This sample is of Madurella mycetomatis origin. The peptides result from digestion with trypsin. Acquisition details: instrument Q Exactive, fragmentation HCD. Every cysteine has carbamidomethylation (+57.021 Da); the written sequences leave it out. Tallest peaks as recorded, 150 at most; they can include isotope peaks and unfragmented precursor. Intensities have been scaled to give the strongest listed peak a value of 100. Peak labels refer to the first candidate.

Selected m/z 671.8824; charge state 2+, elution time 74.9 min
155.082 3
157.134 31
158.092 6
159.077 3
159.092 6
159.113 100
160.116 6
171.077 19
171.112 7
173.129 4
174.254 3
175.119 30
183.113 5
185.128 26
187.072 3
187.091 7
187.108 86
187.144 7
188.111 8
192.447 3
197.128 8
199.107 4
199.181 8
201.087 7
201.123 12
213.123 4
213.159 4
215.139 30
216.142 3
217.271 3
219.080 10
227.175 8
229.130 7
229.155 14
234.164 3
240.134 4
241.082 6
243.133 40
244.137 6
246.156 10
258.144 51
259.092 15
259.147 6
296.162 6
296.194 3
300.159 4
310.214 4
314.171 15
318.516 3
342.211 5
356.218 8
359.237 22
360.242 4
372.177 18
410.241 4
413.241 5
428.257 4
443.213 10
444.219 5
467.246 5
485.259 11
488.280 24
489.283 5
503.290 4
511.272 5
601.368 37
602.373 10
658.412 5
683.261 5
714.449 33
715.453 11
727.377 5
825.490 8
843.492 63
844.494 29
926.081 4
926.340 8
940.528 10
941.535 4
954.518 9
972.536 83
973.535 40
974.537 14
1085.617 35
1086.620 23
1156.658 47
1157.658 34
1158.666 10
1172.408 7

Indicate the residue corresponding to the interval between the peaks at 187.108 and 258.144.
The spacing of 71.036 matches alanine (A), whose residue mass is 71.037.

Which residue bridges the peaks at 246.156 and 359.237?
The step is 113.081; leucine or isoleucine (L/I) has residue mass 113.084 and matches it.

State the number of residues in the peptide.
Length: 12 residues.

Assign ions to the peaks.
175.119: y1 | 246.156: y2 | 359.237: y3 | 488.280: y4 | 601.368: y5 | 714.449: y6 | 843.492: y7 | 972.536: y8 | 1085.617: y9 | 1156.658: y10 | 187.108: b2 | 258.144: b3 | 158.092: y1-17 | 229.130: y2-17 | 342.211: y3-17 | 413.241: y7-18(2+) | 954.518: y8-18 | 240.134: b3-18 | 159.113: a2 | 157.134: int AL-28 | 171.112: int VA | 185.128: int AL | 199.181: int II-28 | 215.139: int LE-28 | 227.175: int II | 241.082: int EE-18 | 243.133: int LE | 259.092: int EE | 296.162: int ALE-18 | 314.171: int ALE | 356.218: int EII | 372.177: int LEE | 443.213: int ALEE | 485.259: int LEEI | 160.116: a2 iso1 | 188.111: b2 iso1 | 216.142: int LE-28 iso1 | 244.137: int LE iso1 | 259.147: b3 iso1 | 360.242: y3 iso1 | 444.219: int ALEE iso1 | 489.283: y4 iso1 | 602.373: y5 iso1 | 715.453: y6 iso1 | 844.494: y7 iso1 | 973.535: y8 iso1 | 974.537: y8 iso2 | 1086.620: y9 iso1 | 1157.658: y10 iso1 | 1158.666: y10 iso2

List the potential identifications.
SVALEEIIEIAR
Posterior probability: 99%

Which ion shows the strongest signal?
Peak at m/z 159.113, assigned a2: the first 2 residues (SV), charge 1+, minus CO.